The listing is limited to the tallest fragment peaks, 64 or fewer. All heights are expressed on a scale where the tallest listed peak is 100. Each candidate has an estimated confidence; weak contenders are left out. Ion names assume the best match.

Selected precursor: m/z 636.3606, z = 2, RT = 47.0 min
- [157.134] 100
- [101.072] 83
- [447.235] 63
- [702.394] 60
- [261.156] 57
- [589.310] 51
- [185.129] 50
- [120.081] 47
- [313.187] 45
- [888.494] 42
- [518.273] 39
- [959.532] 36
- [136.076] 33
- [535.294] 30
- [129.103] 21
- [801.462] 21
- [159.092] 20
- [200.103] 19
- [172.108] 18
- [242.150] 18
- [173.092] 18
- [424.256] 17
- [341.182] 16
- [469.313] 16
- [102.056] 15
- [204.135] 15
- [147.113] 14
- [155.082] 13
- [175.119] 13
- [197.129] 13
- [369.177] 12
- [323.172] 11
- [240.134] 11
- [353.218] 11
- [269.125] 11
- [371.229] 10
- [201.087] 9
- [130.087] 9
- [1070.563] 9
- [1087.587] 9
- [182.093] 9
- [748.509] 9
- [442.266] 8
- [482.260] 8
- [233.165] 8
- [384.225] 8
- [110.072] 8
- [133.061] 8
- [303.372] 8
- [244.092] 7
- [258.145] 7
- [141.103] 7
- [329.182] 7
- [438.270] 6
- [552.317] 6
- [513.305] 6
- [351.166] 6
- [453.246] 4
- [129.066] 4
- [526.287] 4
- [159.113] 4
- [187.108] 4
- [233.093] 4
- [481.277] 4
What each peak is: {"157.134": "a_2", "101.072": "imm(Q)", "447.235": "y_4", "702.394": "y_7", "261.156": "y_3", "589.310": "y_6", "185.129": "b_2", "313.187": "b_3", "888.494": "y_9", "518.273": "y_5", "959.532": "y_10", "535.294": "y_11-H2O++", "129.103": "y_1-H2O", "801.462": "y_8", "159.092": "imm(W)", "200.103": "int QA", "172.108": "int QA-CO", "242.150": "int LQ", "204.135": "y_2", "147.113": "y_1", "240.134": "int ASV-H2O", "371.229": "int ASVL", "130.087": "y_1-NH3", "1070.563": "y_11-NH3", "1087.587": "y_11", "384.225": "b_4", "258.145": "int ASV", "552.317": "b_6-H2O", "453.246": "b_5-H2O", "187.108": "y_2-NH3"}
ID: ALQASVLAAWGGK
Confidence: 0.99
Modified residues: none; Bonds covered: 11 of 12; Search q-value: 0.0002; Source protein: Fructose-bisphosphate aldolase (A0A1I8GQU2); Location: 305-317; Order not fixed by the main ion series: A1-L2

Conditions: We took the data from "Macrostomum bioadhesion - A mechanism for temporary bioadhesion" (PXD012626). The sample was prepared from Macrostomum lignano. Conditions of this sample: strain: DV1; material: tail tissue; extract: deglycosylated. Proteins were proteolysed with trypsin. Acquired on Q Exactive with HCD.